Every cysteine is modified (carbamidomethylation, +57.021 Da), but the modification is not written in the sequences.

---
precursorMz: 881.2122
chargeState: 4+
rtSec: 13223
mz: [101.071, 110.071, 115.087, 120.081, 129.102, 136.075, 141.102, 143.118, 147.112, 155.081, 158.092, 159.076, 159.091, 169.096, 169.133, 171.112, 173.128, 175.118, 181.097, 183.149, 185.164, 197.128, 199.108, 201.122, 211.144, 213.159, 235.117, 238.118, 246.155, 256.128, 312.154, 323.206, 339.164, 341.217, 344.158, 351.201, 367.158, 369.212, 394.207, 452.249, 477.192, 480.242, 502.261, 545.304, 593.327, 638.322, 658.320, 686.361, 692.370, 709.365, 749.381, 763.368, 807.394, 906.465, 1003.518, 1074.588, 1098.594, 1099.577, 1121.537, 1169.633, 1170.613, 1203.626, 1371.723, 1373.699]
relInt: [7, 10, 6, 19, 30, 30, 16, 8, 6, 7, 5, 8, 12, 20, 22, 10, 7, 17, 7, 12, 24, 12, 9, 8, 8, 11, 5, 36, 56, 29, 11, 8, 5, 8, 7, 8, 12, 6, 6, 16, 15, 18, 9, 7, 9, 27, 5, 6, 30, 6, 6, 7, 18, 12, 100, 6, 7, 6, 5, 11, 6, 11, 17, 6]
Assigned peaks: 175.118: y1, 246.155: y2, 181.097: y3(2+), 545.304: y5, 692.370: y6, 807.394: y7, 906.465: y8, 1003.518: y9, 502.261: y9(2+), 1203.626: y11, 1371.723: y13, 686.361: y13(2+), 213.159: b2, 1074.588: b10, 158.092: y1-NH3, 344.158: y3-NH3, 1098.594: y10-H2O, 1099.577: y10-NH3, 1373.699: b14-NH3, 185.164: a2, 141.102: int PA-CO, 143.118: int GL-CO, 155.081: int GP, 159.076: int AS, 169.096: int PA, 169.133: int VP-CO, 171.112: int GL, 173.128: int VT-CO, 183.149: int LP-CO, 197.128: int VP, 199.108: int PT, 201.122: int VT, 211.144: int LP, 238.118: int PAS-H2O, 256.128: int PAS, 312.154: int PVD, 369.212: int PASL, 120.081: imm F, 136.075: imm Y
Match: VLPTYDASKVTASGPGLSSYGVPASLPVDFAIDAR (confidence 90%)
Modifications: none; Formula: C159H249N39O51; Monoisotopic mass: 3520.8090 Da; Precursor error: +3.0 ppm; Bonds covered: 12 of 34; Protein match: Filamin-B (FLNB, O75369); Position in protein: 1511-1545; Organism: Homo sapiens; Precursor neutral mass: 3520.820 Da

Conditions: The sample under study is from Homo sapiens. Sample details: material: fibroblast cells; treatment: interleukin 1-beta; extract: nuclear protein fraction; method: data-dependent LC-MS/MS, Q Exactive, label-free. Proteins were cut into peptides with trypsin. The experiment used HCD for fragmentation.